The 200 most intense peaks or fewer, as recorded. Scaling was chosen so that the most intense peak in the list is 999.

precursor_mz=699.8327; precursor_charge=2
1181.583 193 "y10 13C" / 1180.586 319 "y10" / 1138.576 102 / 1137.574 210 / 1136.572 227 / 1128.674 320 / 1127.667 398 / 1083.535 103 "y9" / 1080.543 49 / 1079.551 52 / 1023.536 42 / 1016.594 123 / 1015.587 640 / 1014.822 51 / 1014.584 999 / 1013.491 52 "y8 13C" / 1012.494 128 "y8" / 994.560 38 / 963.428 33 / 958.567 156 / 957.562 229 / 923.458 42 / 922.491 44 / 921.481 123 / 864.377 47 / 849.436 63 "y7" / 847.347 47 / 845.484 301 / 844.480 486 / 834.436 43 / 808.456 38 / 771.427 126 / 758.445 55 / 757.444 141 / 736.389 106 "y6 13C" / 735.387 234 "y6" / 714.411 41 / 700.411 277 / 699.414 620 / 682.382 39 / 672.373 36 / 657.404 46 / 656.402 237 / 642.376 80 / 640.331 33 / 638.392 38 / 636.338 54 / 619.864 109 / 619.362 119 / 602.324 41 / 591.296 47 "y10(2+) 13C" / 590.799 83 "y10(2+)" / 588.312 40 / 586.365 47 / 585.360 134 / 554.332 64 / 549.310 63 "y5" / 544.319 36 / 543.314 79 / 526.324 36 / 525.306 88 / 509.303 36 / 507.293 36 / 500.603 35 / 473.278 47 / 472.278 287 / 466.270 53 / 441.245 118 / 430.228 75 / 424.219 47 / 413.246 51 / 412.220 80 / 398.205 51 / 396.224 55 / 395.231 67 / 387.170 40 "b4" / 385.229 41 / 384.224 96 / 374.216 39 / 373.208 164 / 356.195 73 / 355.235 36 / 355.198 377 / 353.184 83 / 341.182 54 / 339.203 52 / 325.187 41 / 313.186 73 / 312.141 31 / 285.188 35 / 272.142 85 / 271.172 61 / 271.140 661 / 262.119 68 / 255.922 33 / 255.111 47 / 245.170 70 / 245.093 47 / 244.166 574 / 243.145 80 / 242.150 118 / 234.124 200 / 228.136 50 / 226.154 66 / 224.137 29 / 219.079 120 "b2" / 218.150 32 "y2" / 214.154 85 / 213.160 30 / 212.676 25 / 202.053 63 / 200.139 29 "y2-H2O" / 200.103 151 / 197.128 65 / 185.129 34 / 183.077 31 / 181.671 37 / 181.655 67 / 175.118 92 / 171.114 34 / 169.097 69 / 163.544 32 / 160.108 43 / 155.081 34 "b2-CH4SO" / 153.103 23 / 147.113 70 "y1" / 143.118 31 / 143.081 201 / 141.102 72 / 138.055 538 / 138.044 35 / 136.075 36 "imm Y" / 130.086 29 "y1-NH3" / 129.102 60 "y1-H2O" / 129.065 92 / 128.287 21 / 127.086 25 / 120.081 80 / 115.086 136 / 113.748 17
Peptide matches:
1. AM[Oxidation]PAYNWMTVAK [strong]
Modified residues: oxidation on M2 | Elemental formula: C63H95N15O17S2 | Calculated mass: 1397.6472 Da | Error: +2.6 ppm | Bond coverage: 8 of 11 | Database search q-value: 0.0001 | Source protein: Enoyl-[acyl-carrier-protein] reductase [NADH] (inhA, P9WGR1) | Protein's organism: Mycobacterium tuberculosis | Precursor neutral mass: 1397.651 Da
Looks chimeric with: AAQLGLSTAIVEPK [z=2] - b2 143.081, y2 244.166, b3 271.140, y3 373.208, b4 384.224, b5 441.245, y4 472.278, b6 554.332, y5 585.360, y6 656.402, y7 757.444, y8 844.480, y9 957.562, y10 1014.584, y11 1127.667

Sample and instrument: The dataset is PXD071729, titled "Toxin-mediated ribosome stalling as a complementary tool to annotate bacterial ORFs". Sample: Mycobacterium tuberculosis H37Rv. Digestion: trypsin. Mass spectrometer: Orbitrap Eclipse.